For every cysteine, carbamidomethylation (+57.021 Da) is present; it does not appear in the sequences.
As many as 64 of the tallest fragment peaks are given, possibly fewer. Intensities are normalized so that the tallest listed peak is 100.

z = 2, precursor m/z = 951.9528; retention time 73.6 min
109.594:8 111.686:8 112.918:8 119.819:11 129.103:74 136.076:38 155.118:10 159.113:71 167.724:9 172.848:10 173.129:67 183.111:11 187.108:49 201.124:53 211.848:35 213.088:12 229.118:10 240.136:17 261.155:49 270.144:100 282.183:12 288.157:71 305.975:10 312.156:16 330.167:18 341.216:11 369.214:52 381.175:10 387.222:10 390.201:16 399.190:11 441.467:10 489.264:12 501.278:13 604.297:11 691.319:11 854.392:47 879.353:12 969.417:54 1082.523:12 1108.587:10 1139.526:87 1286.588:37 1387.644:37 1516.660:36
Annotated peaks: 261.155: y2 +KN; 390.201: y3 +E; 489.264: y4 +V; 604.297: y5 +D; 691.319: y6 +S; 854.392: y7 +Y; 969.417: y8 +D; 1139.526: y10 +GI; 1286.588: y11 +F; 1387.644: y12 +T; 1516.660: y13 +E; 187.108: b2 +SV; 288.157: b3 +T; 387.222: b4 +V; 270.144: b3-H2O; 369.214: b4-H2O; 159.113: a2; 173.129: int VT-CO; 183.111: int VT-H2O; 201.124: int VT; 229.118: int VE; 312.156: int TVE-H2O; 330.167: int TVE; 136.076: Y immonium
Top hit: SVTVETFGIDYSDVEKN (firm)
PTMs: none
Calculated mass: 1901.8895 Da
Intensity explained: 76%
Bond coverage: 13 of 16
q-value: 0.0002
Organism: Clostridioides difficile
Observed mass: 1901.891 Da
Residues the ladder does not order: S1-V2, G8-I9, K16-N17

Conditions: Sampled organism(s): Clostridioides difficile 630. Recorded for this sample: strain: 630; material: spores; extract: total spore proteins, urea 8 M. Protease: trypsin. Spectra were recorded on Q Exactive HF using HCD fragmentation.